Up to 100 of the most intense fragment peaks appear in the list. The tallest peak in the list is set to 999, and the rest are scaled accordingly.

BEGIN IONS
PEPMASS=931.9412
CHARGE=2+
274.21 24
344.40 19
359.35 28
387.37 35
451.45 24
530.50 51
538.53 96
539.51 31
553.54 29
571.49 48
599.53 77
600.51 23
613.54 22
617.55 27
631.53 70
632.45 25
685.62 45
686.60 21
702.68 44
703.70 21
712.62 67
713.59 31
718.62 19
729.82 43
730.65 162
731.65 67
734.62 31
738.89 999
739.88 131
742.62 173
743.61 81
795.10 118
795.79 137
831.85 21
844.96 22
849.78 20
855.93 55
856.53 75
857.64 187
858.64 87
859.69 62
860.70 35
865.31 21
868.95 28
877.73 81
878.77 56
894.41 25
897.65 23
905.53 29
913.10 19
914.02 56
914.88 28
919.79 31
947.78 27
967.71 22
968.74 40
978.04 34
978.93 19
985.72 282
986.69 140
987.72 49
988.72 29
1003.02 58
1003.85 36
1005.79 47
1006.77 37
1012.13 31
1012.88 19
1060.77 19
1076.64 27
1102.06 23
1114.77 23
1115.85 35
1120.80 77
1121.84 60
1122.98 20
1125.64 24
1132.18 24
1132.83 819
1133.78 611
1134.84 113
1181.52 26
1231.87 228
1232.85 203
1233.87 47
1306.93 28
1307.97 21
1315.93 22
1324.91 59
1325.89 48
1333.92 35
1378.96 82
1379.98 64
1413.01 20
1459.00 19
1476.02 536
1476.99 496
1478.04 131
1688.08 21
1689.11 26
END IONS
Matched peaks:
  451.45 y3 +FER
  538.53 y4 +S
  685.62 y5 +F
  742.62 y6 +G
  857.64 y7 +D
  985.72 y8 +Q
  1132.83 y9 +F
  1231.87 y10 +V
  1378.96 y11 +F
  1476.02 y12 +P
  795.10 y13^2 +L
  387.37 b4
  631.53 b6 +PF
  730.65 b7 +V
  877.73 b8 +F
  1005.79 b9 +Q
  1120.80 b10 +D
  1324.91 b12 +GF
  1688.08 b15 +SFE
  967.71 y8-H2O
  968.74 y8-NH3
  1114.77 y9-H2O
  1459.00 y12-NH3
  613.54 b6-H2O
  712.62 b7-H2O
  1306.93 b12-H2O
  702.68 a7
  539.51 y4 iso1
  632.45 b6 iso1
  686.60 y5 iso1
  731.65 b7 iso1
  743.61 y6 iso1
  858.64 y7 iso1
  878.77 b8 iso1
  986.69 y8 iso1
  1006.77 b9 iso1
  1121.84 b10 iso1
  1133.78 y9 iso1
  1232.85 y10 iso1
  1325.89 b12 iso1
  1379.98 y11 iso1
  1476.99 y12 iso1
  1689.11 b15 iso1
Peptide: TGDLPFVFQDGFSFER via the M+1 peak
Est. probability: 0.90
Modifications: none
Chemical formula: C87H120N20O26
Observed mass: 1861.868 Da (M+1 peak)

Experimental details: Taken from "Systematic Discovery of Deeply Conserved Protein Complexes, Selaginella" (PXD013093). The analysed material came from Selaginella moellendorffii. Recorded for this sample: run type: fraction series; material: green tissue; extract: native protein extract, size exclusion chromatography; fraction: SEC fraction 26. Protease used: trypsin. The measurements were made on Orbitrap Fusion Lumos. Expect fragment mass errors of up to 0.5 m/z.